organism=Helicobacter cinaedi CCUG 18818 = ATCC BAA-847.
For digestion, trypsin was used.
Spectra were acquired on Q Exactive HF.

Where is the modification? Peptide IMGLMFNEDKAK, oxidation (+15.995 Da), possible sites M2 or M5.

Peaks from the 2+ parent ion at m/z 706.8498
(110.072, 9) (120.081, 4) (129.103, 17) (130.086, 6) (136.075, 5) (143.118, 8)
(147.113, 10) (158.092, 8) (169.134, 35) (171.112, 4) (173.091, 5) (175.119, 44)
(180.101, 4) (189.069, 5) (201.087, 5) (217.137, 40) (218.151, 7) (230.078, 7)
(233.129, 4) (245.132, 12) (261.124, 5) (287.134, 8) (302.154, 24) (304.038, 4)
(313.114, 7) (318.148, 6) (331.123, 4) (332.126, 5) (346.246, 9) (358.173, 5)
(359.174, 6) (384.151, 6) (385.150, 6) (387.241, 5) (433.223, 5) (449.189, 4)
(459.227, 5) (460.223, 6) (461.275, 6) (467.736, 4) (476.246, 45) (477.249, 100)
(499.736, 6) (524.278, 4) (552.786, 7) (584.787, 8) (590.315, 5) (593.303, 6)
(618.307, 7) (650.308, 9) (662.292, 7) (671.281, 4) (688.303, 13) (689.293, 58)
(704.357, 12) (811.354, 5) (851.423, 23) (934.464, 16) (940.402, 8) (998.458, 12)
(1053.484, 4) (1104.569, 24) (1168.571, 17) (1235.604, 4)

Checked against b3 at 302.154, y8 at 998.458 and y10 at 1168.571: M5 fits, no fit for M2. M5 is the modified position, so the peptide reads IMGLM[+15.9949]FNEDKAK.

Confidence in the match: 0.99
Peak annotations:
- 120.081: imm(F)
- 129.103: y1-H2O
- 130.086: y1-NH3
- 147.113: y1
- 217.137: a2
- 218.151: y2
- 245.132: b2
- 302.154: b3
- 318.148: internal GLM[+15.9949]
- 346.246: y3
- 449.189: internal MGLM[+15.9949]
- 461.275: y4
- 467.736: y8-CH4SO++
- 499.736: y8++
- 552.786: y10-CH4SO++
- 584.787: y10++
- 590.315: y5
- 618.307: y11-CH4SO++
- 650.308: y11++
- 704.357: y6
- 851.423: y7
- 934.464: y8-CH4SO
- 998.458: y8
- 1104.569: y10-CH4SO
- 1168.571: y10
- 1235.604: y11-CH4SO